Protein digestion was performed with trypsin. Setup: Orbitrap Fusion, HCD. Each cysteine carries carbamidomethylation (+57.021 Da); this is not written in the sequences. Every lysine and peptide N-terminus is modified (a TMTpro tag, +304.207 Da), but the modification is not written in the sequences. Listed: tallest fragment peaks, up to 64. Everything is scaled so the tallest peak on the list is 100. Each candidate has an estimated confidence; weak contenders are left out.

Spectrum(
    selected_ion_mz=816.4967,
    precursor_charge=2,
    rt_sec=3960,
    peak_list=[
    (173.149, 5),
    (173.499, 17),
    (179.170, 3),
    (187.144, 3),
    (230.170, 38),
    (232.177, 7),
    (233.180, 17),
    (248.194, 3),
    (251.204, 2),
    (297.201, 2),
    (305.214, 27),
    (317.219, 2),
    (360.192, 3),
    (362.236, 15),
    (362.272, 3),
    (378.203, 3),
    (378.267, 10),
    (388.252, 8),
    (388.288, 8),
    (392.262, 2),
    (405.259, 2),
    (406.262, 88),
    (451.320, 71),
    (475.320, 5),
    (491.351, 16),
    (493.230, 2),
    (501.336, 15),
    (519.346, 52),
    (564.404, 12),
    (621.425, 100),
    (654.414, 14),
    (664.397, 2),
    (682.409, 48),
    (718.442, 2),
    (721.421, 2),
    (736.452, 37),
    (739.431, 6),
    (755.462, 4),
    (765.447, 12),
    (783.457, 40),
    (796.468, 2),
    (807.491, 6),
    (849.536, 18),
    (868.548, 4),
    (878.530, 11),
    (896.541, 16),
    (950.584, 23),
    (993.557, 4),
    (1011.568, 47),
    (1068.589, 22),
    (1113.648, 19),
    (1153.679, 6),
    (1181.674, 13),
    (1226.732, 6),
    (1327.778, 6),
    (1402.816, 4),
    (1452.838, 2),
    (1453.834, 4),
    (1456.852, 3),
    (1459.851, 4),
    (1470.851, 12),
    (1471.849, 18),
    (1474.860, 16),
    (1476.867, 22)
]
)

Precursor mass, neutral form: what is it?
Computed: 1630.979 Da. Method: (m/z − 1.00728) × 2.

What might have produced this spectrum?
TIYTIDGLK [99%]

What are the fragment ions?
621.43,y3
406.26,b1
451.32,y1
519.35,b2
682.41,b3
1011.57,b6
783.46,b4
736.45,y4
305.21,whole tag
950.58,y6
1068.59,b7
1113.65,y7
849.54,y5
491.35,a2
896.54,b5
501.34,b2-18
654.41,a3
1181.67,b8
765.45,b4-18
564.40,y2
878.53,b5-18
378.27,a1
1226.73,y8
1153.68,a8
807.49,prec-18^2
755.46,a4
868.55,a5
993.56,b6-18
378.20,int IYT
360.19,int IYT-18
718.44,y4-18
664.40,b3-18
493.23,int YTID

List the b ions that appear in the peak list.
b1, b2, b3, b4, b5, b6, b7 and b8.